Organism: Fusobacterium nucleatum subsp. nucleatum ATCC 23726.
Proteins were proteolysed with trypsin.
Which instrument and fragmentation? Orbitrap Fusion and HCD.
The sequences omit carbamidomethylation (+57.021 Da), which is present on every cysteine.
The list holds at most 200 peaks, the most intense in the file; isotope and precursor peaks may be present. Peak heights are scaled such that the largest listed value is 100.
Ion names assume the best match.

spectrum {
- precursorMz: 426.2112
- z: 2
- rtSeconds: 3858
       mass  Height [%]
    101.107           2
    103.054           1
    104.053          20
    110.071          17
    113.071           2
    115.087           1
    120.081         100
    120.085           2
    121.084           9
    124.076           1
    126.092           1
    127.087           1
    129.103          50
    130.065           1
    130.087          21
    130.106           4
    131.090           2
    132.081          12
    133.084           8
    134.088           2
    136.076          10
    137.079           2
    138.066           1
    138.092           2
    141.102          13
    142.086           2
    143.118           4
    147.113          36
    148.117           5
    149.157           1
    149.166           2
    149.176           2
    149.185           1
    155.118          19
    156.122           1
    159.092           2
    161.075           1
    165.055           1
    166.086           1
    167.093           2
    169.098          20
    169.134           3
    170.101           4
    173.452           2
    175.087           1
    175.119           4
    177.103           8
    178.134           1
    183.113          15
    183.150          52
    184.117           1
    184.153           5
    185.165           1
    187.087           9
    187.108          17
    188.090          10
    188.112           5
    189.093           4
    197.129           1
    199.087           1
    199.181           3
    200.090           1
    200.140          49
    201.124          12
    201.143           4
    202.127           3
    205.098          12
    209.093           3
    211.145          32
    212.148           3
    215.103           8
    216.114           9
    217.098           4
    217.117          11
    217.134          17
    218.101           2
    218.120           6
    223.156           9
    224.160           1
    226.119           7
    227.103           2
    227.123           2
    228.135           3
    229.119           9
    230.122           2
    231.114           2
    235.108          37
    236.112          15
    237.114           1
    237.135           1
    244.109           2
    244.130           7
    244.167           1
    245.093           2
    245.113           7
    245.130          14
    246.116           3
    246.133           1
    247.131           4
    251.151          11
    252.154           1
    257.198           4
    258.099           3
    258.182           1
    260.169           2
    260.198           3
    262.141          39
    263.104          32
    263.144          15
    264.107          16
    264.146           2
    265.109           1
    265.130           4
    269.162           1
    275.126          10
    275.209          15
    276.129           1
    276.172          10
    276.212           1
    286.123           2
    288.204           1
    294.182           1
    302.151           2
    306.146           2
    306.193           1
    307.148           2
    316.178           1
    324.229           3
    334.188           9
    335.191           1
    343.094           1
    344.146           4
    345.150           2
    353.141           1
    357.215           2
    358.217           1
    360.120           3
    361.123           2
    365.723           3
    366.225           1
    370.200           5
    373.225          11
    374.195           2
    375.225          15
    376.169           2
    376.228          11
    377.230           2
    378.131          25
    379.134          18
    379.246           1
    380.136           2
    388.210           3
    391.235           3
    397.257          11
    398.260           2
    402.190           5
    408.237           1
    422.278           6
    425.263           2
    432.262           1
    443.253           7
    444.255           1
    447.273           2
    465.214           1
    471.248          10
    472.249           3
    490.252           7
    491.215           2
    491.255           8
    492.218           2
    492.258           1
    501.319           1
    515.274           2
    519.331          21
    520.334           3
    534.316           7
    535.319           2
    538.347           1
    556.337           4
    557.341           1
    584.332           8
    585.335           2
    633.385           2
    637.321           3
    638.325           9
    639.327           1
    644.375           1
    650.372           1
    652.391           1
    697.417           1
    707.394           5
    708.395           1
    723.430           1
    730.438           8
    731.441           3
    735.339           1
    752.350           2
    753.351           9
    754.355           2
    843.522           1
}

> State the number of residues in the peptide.
The peptide is 7 residues long.

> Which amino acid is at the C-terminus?
The residue is lysine (K).

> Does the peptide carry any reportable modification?
No, none to report.

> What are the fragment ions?
101.107: imm. K
120.081: imm. F
121.084: imm. F isotope
129.103: y1-H2O+
130.087: y1-NH3+
130.106: y1-H2O+ isotope
131.090: y1-NH3+ isotope
147.113: y1+
148.117: y1+ isotope
187.108: a2+
188.112: a2+ isotope
215.103: b2+
244.130: y2-H2O+
245.113: y2-NH3+
262.141: y2+
263.144: y2+ isotope
264.146: y2+ 2nd isotope
344.146: internal DLD
357.215: y3-H2O+
358.217: y3-H2O+ isotope
375.225: y3+
378.131: internal DFD
490.252: y4+
491.215: internal DFDL
637.321: y5+
752.350: y6+

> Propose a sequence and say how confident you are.
VDFDLDK (99%)

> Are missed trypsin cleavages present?
None were missed.

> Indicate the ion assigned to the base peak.
The annotation at m/z 120.081 is imm. F, which stands for the immonium ion of phenylalanine.

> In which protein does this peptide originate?
Large ribosomal subunit protein uL1 (rplA, Q8RHI3), residues 179 to 185.